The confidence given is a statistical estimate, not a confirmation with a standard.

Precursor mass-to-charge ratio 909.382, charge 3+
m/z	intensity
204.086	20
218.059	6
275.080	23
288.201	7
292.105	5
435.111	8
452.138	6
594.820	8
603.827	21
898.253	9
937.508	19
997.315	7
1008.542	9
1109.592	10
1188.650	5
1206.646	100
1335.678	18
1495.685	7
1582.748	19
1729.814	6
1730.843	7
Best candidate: C[+57.0215]GGC[+57.0215]C[+57.0215]TSDVFSC[+57.0215]EPTATQEKYLR
Match confidence: 99%
Elemental formula: C110H172N32O41S4
Calculated monoisotopic mass: 2725.1241 Da
Explained intensity: 84%
Backbone bonds with an ion: 12 of 22
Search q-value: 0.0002
Organism: Dreissena polymorpha
Observed mass: 2725.124 Da
Residues whose order the peaks leave open: C1-G2, C5-D8, S11-C12, T17-Y21, L22-R23
What each peak is:
* 218.059 = b2
* 275.080 = b3
* 288.201 = y2
* 435.111 = b4
* 594.820 = y10-H2O 2+
* 603.827 = y10 2+
* 898.253 = b8
* 937.508 = y7
* 997.315 = b9
* 1008.542 = y8
* 1109.592 = y9
* 1206.646 = y10
* 1335.678 = y11
* 1582.748 = y13
* 1729.814 = y14

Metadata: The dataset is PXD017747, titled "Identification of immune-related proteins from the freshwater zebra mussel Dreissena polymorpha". Organism: Dreissena polymorpha. Protease used: trypsin. Tandem mass spectra were obtained on Q Exactive HF.